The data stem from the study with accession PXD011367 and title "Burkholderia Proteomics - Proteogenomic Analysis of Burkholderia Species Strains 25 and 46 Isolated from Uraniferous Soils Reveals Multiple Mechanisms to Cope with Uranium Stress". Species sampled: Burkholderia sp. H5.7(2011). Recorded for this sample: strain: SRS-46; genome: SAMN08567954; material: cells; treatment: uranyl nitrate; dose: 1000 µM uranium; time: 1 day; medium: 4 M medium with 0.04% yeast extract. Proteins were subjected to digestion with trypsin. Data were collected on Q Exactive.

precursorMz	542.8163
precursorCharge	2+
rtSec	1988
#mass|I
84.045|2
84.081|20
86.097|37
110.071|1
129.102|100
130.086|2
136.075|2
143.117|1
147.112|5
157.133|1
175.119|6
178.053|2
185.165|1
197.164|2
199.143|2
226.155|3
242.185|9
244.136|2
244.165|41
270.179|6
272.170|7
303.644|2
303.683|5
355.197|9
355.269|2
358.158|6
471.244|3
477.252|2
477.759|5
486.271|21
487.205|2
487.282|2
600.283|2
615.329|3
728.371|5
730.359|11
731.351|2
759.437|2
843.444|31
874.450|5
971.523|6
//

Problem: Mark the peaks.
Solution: 84.045 E-18 immonium, 84.081 K-17 immonium, 86.097 L/I immonium, 129.102 y1-18, 130.086 y1-17, 147.112 y1, 226.155 y2-18, 242.185 b2, 244.165 y2, 355.197 y3-18, 355.269 b3, 358.158 int(LDE), 471.244 int(LDEI), 477.759 y8-17^2, 486.271 y8^2, 487.205 int(DEIE), 615.329 y5, 730.359 y6, 843.444 y7

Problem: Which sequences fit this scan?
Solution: {"IKLDEIEPK": "99%"}

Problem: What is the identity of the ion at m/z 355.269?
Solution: m/z 355.269 = b3; the first 3 residues (IKL), charge 1+.

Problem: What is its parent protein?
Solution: Glutamate synthase [NADPH] large chain (JAO13_33755, A0A8I1ATF8, Burkholderia cepacia), residues 456 to 464; it is shared, with other genes numbering 20.

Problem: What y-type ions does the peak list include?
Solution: y1, y2, y5, y6, y7 and y8.

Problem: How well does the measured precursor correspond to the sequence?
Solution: Taking 542.8161 as the calculated m/z, the error equals +0.4 ppm.